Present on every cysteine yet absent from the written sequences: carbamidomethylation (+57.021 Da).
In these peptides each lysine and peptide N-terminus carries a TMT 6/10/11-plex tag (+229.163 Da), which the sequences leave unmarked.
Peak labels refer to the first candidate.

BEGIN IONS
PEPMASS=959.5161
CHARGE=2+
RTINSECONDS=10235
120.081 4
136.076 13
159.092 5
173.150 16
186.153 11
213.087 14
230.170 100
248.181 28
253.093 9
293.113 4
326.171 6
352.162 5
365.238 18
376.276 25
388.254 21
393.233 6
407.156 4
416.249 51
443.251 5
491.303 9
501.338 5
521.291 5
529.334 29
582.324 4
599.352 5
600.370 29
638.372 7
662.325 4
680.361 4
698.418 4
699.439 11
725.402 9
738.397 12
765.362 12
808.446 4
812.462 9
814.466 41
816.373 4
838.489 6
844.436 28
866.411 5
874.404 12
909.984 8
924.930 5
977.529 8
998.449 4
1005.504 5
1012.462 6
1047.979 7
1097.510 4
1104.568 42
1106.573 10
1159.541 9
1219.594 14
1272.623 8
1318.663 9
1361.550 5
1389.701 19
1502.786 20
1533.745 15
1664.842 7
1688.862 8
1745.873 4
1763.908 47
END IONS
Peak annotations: 443.25: y4 | 599.35: y5 | 698.42: y6 | 812.46: y7 | 1104.57: y9 | 1219.59: y10 | 1318.66: y11 | 1389.70: y12 | 1502.79: y13 | 416.25: b1 | 529.33: b2 | 600.37: b3 | 699.44: b4 | 814.47: b5 | 977.53: b6 | 1106.57: b7 | 738.40: b10++ | 844.44: b12++ | 582.32: y5-NH3 | 388.25: a1 | 501.34: a2 | 213.09: int(PD) | 293.11: int(YE) | 326.17: int(PDI) | 407.16: int(YEN) | 136.08: Imm-Y | 159.09: Imm-W | 230.17: intact tag
Plausible peptides:
  WLAVDYENVRPDIV | near certain
Mods: only the fixed ones
Formula: C86[13C]4H137N20[15N]O25
Monoisotopic mass: 1917.0199 Da
Mass error: -1.2 ppm
Share of listed intensity explained: 60%
Bond coverage: 11 of 13
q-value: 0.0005
Protein match: Ornithine aminotransferase, mitochondrial (OAT, P04181)
Measured neutral mass: 1917.018 Da
Residues the ladder does not order: P11-D12, I13-V14

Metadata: Organism(s): Homo sapiens. The sample: material: lung tissue; clinical group: never-smoker lung adenocarcinoma without EGFR or ALK alteration; extract: tryptic peptides, high-pH reversed-phase fraction, global proteome; fraction: 21. Enzyme: trypsin. Peptides were fragmented with HCD and the spectra were recorded on Q Exactive.